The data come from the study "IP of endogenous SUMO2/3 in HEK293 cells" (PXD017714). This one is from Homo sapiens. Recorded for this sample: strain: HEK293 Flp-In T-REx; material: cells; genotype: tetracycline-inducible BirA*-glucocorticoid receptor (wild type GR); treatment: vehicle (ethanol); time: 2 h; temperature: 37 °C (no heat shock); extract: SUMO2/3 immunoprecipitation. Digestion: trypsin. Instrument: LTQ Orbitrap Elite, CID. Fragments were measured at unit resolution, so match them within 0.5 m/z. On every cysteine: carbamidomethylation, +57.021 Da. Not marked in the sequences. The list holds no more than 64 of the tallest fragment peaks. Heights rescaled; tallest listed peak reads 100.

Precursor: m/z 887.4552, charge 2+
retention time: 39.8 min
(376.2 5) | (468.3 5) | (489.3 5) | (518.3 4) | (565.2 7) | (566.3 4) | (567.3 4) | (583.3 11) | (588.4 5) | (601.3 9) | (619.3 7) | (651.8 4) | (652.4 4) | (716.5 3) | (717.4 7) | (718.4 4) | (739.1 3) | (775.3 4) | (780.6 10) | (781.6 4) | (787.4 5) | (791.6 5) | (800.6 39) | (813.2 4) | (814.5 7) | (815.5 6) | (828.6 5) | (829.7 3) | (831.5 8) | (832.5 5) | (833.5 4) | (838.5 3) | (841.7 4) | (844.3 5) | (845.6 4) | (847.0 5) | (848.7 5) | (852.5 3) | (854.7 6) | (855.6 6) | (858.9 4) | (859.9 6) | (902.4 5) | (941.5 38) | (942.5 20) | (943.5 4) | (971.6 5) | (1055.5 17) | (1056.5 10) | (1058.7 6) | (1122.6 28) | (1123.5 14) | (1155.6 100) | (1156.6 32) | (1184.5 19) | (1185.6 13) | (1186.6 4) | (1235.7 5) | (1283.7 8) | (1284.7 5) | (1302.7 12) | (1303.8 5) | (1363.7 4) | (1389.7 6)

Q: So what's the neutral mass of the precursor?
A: 1772.896 Da, the result of (m/z minus 1.00728) times 2.

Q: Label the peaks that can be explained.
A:
518.3 → y4
601.3 → b6-H2O
619.3 → b6
716.5 → b7
775.3 → y6
800.6 → y14++
902.4 → b9
1058.7 → y9
1155.6 → y10
1156.6 → y10 M+1
1302.7 → y11
1303.8 → y11 M+1
1389.7 → y12

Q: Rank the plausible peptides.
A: {"SSPLSFPSVPQEETLR": "99%"}

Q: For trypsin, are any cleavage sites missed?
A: Missed sites: 0.

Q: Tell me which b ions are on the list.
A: b6, b7 and b9.